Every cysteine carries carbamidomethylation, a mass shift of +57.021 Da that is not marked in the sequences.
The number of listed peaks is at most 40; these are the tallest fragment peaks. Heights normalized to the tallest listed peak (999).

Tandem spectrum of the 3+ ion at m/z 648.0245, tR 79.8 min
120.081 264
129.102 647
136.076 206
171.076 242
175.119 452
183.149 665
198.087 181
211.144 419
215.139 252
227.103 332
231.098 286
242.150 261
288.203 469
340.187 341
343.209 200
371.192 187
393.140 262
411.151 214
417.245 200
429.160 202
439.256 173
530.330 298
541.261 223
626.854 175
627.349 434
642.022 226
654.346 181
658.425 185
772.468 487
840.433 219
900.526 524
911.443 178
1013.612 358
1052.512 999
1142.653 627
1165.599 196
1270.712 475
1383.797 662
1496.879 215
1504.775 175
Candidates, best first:
- QSTEILQELQNKLELR (99%)
Molecular formula: C83H144N24O29; Calculated mass: 1941.0531 Da; Mass error: -0.7 ppm; Bond coverage: 12 of 15; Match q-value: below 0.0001; Observed mass: 1941.052 Da; Residues whose order the peaks leave open: Q1-E4
What each peak is:
175.119,y1
198.087,b2-18
231.098,int TE
242.150,int LQ
288.203,y2
371.192,int LQE
417.245,y3
429.160,b4-17
530.330,y4
541.261,b5-18
626.854,y10-18^2
627.349,y10-17^2
642.022,precursor-18^3
654.346,b6-18
658.425,y5
772.468,y6
900.526,y7
911.443,b8-18
1013.612,y8
1142.653,y9
1270.712,y10
1383.797,y11
1496.879,y12

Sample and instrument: The origin of the sample is Rattus norvegicus. Sample conditions: strain: Brown Norway; material: visual cortex. Digested with trypsin. For these measurements the instrument was Orbitrap Exploris 480.